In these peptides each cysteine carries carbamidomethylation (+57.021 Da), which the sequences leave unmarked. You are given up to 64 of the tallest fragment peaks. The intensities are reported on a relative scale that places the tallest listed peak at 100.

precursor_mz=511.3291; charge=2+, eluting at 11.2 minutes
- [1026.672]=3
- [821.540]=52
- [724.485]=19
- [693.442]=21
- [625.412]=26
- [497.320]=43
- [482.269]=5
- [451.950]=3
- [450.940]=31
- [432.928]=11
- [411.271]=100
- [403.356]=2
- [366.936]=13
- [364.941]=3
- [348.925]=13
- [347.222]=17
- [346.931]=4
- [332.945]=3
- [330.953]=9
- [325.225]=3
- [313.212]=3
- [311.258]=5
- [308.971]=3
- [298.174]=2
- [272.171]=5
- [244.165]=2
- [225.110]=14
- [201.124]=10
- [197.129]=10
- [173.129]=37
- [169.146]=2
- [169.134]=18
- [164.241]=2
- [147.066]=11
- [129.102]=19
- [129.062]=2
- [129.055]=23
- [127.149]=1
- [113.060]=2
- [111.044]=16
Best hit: SLPVKPRPK (confidence 99%)
Formula: C47H84N14O11
Theoretical neutral mass: 1020.6444 Da
Mass error: -0.7 ppm
Explained intensity: 61%
Cleavages seen: 5 of 8
From protein: SH2 domain-containing protein 4A (SH2D4A, Q9H788)
Residues: 51-59
Precursor neutral mass: 1020.644 Da
Stretches of unproven order: S1-L2, P6-R7, P8-K9
Peak annotations: 129.102 [y1-H2O], 169.134 [internal-PV-CO], 173.129 [a2], 197.129 [internal-PV], 201.124 [b2], 244.165 [y2], 298.174 [b3], 313.212 [y5^2], 325.225 [internal-PVK], 411.271 [y7^2], 497.320 [y4], 625.412 [y5], 724.485 [y6], 821.540 [y7]

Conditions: The sample was sourced from Homo sapiens. These are HCD spectra.